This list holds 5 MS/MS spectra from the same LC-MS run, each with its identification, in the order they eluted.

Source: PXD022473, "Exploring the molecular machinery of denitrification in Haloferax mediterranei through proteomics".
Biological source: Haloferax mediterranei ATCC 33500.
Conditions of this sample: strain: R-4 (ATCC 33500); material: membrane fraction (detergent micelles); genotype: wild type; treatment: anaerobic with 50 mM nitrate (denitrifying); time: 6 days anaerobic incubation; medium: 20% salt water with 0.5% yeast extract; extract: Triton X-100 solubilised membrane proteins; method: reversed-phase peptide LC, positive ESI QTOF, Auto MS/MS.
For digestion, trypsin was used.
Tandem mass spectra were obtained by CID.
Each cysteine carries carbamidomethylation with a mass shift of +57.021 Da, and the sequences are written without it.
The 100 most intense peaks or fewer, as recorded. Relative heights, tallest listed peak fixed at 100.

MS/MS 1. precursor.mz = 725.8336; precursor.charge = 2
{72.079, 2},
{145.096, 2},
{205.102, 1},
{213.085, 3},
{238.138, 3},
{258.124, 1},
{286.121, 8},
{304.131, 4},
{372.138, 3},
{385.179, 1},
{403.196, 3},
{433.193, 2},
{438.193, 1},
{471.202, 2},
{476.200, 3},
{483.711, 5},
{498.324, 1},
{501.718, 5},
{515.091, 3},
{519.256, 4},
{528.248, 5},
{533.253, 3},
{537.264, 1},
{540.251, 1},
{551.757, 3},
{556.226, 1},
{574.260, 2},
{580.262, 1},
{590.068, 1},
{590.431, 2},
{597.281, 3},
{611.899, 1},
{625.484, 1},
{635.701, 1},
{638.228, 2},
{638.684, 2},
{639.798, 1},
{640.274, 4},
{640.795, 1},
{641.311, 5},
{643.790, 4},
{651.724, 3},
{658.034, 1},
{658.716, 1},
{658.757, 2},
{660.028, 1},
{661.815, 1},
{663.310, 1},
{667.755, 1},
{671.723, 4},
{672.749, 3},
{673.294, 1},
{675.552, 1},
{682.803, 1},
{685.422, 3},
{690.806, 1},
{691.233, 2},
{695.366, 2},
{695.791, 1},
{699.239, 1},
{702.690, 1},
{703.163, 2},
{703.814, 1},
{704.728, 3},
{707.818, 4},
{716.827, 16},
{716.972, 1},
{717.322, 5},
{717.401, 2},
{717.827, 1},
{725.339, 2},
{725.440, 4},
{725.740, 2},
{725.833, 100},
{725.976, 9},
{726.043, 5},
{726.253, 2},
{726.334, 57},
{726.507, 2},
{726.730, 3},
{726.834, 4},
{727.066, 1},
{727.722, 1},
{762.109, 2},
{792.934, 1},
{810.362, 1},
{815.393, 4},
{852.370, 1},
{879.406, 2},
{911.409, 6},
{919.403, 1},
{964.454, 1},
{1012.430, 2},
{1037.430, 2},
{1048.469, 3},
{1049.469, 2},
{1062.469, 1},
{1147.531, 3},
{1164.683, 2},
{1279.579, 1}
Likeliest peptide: ATMVHTHTTVTTE plus a sodium ion in place of a proton (+21.982 Da), site not determined 0.90
Protein match: DUF4399 domain-containing protein (HFX_1494, I3R4P2) | Position in protein: 279-291
Peak identities: 372.138 y3+ | 471.202 y4+ | 673.294 y6+ | 810.362 y7+ | 911.409 y8+ | 1048.469 y9+ | 1147.531 y10+ | 574.260 y10++ | 639.798 y11++ | 304.131 b3+ | 403.196 b4+ | 540.251 b5+ | 641.311 b6+ | 879.406 b8+ | 286.121 b3-H2O+ | 145.096 a2+ | 716.827 precursor-H2O++ | 725.833 precursor++ | 72.079 Imm-V | 717.322 precursor-H2O++ 13C | 717.827 precursor-H2O++ 13C2 | 1049.469 y9+ 13C

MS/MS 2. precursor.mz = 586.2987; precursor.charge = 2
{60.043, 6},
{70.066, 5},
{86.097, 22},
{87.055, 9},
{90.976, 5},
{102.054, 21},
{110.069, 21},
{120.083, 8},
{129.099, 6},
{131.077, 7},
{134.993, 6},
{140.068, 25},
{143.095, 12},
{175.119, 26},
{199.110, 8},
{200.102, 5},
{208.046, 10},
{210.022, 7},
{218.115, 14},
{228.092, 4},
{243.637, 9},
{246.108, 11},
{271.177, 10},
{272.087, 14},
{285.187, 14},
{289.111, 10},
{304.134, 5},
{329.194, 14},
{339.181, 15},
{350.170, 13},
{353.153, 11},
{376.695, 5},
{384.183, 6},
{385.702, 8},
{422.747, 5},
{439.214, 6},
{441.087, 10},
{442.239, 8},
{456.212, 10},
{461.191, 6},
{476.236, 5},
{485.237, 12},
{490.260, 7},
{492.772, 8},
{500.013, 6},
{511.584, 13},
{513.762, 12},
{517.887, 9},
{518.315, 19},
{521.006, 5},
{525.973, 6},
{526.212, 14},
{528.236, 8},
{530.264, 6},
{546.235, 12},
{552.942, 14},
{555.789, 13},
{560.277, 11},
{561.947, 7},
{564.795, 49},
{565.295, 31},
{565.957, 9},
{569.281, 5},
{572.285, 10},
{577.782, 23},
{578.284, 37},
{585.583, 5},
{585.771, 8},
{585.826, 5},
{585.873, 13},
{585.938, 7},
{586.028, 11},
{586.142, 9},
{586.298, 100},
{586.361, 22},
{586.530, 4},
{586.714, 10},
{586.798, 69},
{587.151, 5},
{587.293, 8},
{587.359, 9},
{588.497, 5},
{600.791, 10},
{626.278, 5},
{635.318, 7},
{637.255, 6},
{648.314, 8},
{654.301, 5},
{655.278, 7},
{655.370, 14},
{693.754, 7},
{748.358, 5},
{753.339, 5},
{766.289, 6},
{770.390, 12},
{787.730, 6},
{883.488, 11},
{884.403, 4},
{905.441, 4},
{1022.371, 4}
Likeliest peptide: [+43.0058]-SGTLDHVMLR 0.85; none of these 0.15
Protein match: Glyoxalase (glo, I3R2Z5) | Position in protein: 2-11 | Order not shown by the fragments: S1-G2
Peak identities: 175.119 y1+ | 518.315 y4+ | 655.370 y5+ | 770.390 y6+ | 385.702 y6++ | 883.488 y7+ | 442.239 y7++ | 492.772 y8++ | 289.111 b3+ | 753.339 b7+ | 884.403 b8+ | 271.177 y2-NH3+ | 376.695 y6-H2O++ | 384.183 b4-H2O+ | 577.782 precursor-NH3++ | 586.298 precursor++ | 60.043 Imm-S | 86.097 Imm-L/I | 110.069 Imm-H

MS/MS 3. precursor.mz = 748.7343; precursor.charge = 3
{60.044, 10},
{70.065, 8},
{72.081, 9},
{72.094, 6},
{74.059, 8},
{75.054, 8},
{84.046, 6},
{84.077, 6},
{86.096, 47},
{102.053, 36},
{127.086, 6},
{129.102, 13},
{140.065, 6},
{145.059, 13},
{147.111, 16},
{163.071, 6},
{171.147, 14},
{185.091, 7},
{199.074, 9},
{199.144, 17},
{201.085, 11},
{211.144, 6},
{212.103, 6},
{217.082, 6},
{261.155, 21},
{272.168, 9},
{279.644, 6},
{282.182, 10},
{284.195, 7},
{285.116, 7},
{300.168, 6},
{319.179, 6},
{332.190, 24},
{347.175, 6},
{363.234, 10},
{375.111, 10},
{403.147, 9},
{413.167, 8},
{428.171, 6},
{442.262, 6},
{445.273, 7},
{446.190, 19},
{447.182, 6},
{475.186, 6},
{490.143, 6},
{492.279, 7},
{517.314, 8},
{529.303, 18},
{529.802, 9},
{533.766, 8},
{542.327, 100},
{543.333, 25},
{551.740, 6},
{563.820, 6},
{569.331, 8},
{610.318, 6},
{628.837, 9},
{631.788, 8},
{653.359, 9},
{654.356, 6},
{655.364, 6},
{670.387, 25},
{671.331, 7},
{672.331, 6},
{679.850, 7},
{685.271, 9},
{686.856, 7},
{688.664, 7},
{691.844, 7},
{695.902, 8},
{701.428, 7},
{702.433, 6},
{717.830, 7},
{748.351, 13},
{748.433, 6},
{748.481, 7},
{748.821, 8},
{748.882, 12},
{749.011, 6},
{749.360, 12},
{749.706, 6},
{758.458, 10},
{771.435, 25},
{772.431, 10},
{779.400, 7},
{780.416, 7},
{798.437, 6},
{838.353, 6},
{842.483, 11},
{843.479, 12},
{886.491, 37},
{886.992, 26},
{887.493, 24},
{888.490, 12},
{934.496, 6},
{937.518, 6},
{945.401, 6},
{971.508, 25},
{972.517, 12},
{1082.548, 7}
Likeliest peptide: VVFK[+43.0058]ALGEIGSEEATQPIANK 0.90
Protein match: HEAT repeat domain-containing protein (HFX_1018, I3R3C6) | Position in protein: 307-327 | Order not shown by the fragments: F3-K4, A5-L6, E8-G10, S11-E12
Peak identities: 147.111 y1+ | 74.059 y1++ | 261.155 y2+ | 332.190 y3+ | 445.273 y4+ | 542.327 y5+ | 670.387 y6+ | 771.435 y7+ | 842.483 y8+ | 971.508 y9+ | 199.144 b2+ | 517.314 b4+ | 701.428 b6+ | 758.458 b7+ | 529.303 b10++ | 129.102 y1-H2O+ | 653.359 y6-NH3+ | 1082.548 y10-H2O+ | 492.279 b9-NH3++ | 563.820 b11-H2O++ | 628.837 b12-NH3++ | 779.400 b15-NH3++ | 171.147 a2+ | 145.059 internal-GS | 201.085 internal-EA | 211.144 internal-PI | 217.082 internal-SE | 282.182 internal-PIA | 403.147 internal-GSEE | 60.044 Imm-S | 70.065 Imm-P | 72.081 Imm-V | 86.096 Imm-L/I | 102.053 Imm-E | 529.802 b10++ 13C | 543.333 y5+ 13C | 702.433 b6+ 13C | 772.431 y7+ 13C | 972.517 y9+ 13C

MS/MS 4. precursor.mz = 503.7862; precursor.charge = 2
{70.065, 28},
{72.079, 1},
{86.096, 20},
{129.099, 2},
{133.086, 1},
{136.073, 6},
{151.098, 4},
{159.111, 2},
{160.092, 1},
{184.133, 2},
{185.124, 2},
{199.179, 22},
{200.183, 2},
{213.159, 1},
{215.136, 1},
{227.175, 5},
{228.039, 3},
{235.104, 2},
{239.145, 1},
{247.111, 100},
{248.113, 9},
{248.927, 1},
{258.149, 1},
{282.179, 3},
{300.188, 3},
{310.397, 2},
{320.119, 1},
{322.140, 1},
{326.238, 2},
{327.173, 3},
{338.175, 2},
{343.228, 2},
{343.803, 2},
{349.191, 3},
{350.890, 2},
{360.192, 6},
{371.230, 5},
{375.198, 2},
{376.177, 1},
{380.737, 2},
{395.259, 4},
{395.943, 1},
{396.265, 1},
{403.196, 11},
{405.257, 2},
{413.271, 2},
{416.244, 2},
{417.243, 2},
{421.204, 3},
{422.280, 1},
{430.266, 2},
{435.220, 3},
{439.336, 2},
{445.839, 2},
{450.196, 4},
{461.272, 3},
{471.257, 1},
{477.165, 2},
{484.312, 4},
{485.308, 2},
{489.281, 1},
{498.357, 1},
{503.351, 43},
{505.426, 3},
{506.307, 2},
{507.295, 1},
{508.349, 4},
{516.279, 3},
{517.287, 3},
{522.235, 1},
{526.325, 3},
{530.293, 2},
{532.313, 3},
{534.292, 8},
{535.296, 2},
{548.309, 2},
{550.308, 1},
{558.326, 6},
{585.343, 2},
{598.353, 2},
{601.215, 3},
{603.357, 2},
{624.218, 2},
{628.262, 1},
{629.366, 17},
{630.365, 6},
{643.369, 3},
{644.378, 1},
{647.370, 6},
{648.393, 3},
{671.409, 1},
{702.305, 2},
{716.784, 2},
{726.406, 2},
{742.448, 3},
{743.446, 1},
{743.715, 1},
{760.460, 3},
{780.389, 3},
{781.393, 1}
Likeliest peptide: LIYASVLPM 0.95
Protein match: Protein translocase subunit SecY (secY, I3R7N6) | Position in protein: 287-295 | Peptide ends: one end was not made by the enzyme | Order not shown by the fragments: Y3-A4, P8-M9
Peak identities: 247.111 y2+ | 360.192 y3+ | 780.389 y7+ | 227.175 b2+ | 461.272 b4+ | 548.309 b5+ | 647.370 b6+ | 760.460 b7+ | 530.293 b5-H2O+ | 629.366 b6-H2O+ | 742.448 b7-H2O+ | 199.179 a2+ | 213.159 internal-VL | 282.179 internal-SVL-H2O | 300.188 internal-SVL | 322.140 internal-YAS | 421.204 internal-YASV | 435.220 internal-IYAS | 70.065 Imm-P | 72.079 Imm-V | 86.096 Imm-L/I | 136.073 Imm-Y | 200.183 a2+ 13C | 248.113 y2+ 13C | 630.365 b6-H2O+ 13C | 743.446 b7-H2O+ 13C | 781.393 y7+ 13C

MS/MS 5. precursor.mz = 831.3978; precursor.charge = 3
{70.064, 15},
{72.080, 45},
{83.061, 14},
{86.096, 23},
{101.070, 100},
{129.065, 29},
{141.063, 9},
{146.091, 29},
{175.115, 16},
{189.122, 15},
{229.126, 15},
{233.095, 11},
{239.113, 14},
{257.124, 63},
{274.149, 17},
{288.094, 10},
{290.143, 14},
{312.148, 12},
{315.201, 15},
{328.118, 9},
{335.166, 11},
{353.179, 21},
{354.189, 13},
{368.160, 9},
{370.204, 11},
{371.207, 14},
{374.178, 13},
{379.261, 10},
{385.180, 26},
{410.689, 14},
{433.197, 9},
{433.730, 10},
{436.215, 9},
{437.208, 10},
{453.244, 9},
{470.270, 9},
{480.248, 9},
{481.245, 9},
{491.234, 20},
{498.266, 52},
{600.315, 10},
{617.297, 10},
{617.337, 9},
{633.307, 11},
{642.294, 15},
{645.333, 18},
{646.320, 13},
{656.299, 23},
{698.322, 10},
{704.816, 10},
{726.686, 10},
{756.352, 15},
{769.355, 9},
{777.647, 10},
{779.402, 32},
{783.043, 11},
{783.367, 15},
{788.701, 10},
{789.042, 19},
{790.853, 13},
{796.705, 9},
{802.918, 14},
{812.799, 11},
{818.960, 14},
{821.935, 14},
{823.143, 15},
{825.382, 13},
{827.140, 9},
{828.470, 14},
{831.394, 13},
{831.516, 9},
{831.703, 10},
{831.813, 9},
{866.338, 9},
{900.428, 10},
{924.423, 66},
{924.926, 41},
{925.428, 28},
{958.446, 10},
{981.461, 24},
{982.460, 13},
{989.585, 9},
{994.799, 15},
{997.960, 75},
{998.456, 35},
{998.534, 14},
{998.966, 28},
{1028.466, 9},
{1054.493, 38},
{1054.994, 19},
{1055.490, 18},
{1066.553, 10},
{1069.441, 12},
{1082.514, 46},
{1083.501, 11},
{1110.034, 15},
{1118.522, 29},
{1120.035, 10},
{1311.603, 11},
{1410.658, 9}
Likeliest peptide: GAQQLFPDVFGEVTSDTQLFDR with a sodium ion in place of a proton (+21.982 Da) (unlocalised) 0.90
Protein match: Fe3+-hydroxamate ABC transporter substrate-binding protein (HFX_1529, I3R4S6) | Position in protein: 375-396
Peak identities: 290.143 y2+ | 437.208 y3+ | 779.402 y6+ | 981.461 y8+ | 491.234 y8++ | 1082.514 y9+ | 924.423 y16++ | 997.960 y17++ | 1054.493 y18++ | 1118.522 y19++ | 788.701 y20+++ | 129.065 b2+ | 257.124 b3+ | 385.180 b4+ | 498.266 b5+ | 645.333 b6+ | 1311.603 b12+ | 1410.658 b13+ | 1110.034 y19-NH3++ | 239.113 b3-H2O+ | 368.160 b4-NH3+ | 480.248 b5-H2O+ | 481.245 b5-NH3+ | 101.070 a2+ | 229.126 a3+ | 470.270 a5+ | 617.337 a6+ | 825.382 precursor-H2O+++ | 831.394 precursor+++ | 70.064 Imm-P | 72.080 Imm-V | 86.096 Imm-L/I | 789.042 y20+++ 13C | 924.926 y16++ 13C | 925.428 y16++ 13C2 | 982.460 y8+ 13C | 998.456 y17++ 13C | 998.966 y17++ 13C2 | 1054.994 y18++ 13C | 1055.490 y18++ 13C2